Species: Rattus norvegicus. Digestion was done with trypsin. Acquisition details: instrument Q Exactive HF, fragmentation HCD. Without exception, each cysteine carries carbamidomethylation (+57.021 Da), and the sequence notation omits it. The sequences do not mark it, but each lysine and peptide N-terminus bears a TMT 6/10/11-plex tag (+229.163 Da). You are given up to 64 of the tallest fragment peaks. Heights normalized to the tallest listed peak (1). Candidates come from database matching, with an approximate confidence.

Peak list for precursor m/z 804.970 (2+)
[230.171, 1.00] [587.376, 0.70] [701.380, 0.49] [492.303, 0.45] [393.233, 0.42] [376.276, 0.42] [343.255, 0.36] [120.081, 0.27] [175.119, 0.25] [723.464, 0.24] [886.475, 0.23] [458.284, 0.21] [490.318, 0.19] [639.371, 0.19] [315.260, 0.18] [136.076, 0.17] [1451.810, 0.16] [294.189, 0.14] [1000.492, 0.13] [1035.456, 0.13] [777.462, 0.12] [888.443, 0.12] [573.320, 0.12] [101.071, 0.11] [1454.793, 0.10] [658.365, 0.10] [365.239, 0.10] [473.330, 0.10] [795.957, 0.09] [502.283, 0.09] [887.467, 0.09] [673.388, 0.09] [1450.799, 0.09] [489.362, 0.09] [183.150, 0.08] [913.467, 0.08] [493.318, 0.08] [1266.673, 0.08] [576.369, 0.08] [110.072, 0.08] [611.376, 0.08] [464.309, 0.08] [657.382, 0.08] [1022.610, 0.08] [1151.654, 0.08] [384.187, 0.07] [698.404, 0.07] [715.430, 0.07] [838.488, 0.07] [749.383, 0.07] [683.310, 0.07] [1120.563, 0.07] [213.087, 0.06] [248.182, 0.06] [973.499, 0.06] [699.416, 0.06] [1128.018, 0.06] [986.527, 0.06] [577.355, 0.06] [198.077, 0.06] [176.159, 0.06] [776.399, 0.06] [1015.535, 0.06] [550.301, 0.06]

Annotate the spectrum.
imm. F 120.081
whole tag 230.171
a1 315.260
b1 343.255
y1 376.276
b2 458.284
y2 489.362
b4 658.365
y4 723.464
p-H2O^2 795.957
y5 838.488
b6 886.475
b7 973.499
y7 1022.610
b8 1120.563
y8 1151.654
y9 1266.673

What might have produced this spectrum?
LDEALDSFLK
Estimated confidence: confident

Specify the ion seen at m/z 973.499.
Identity of m/z 973.499: b7 - the first 7 residues (LDEALDS), charge 1+.

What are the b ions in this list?
b1, b2, b4, b6, b7 and b8.